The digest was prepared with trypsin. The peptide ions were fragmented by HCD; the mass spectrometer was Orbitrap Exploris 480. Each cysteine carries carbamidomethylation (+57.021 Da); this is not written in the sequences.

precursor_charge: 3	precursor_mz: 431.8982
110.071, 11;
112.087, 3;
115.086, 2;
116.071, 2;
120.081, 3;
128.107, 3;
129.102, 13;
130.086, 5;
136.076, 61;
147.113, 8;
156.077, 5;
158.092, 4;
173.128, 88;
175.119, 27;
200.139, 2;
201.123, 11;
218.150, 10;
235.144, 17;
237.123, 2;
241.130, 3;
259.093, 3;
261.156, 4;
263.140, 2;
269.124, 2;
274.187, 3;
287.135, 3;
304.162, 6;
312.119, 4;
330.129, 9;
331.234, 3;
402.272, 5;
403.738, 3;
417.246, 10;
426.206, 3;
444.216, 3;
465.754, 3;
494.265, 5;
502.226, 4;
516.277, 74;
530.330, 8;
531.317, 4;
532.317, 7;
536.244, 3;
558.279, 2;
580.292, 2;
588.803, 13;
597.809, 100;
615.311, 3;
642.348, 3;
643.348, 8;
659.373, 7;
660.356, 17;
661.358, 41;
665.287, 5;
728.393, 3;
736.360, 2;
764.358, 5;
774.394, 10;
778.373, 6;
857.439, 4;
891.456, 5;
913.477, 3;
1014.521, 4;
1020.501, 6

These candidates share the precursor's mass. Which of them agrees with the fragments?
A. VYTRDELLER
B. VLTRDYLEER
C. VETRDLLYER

A, peptide VYTRDELLER.

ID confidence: very high
Peak assignments: 175.119 [y1] | 304.162 [y2] | 417.246 [y3] | 530.330 [y4] | 659.373 [y5] | 774.394 [y6] | 465.754 [y7^2] | 516.277 [y8^2] | 597.809 [y9^2] | 263.140 [b2] | 764.358 [b6] | 158.092 [y1-17] | 287.135 [y2-17] | 642.348 [y5-17] | 913.477 [y7-17] | 1014.521 [y8-17] | 588.803 [y9-18^2] | 235.144 [a2] | 736.360 [a6] | 502.226 [internal TRDE] | 536.244 [internal YTRD] | 112.087 [imm R-17] | 136.076 [imm Y]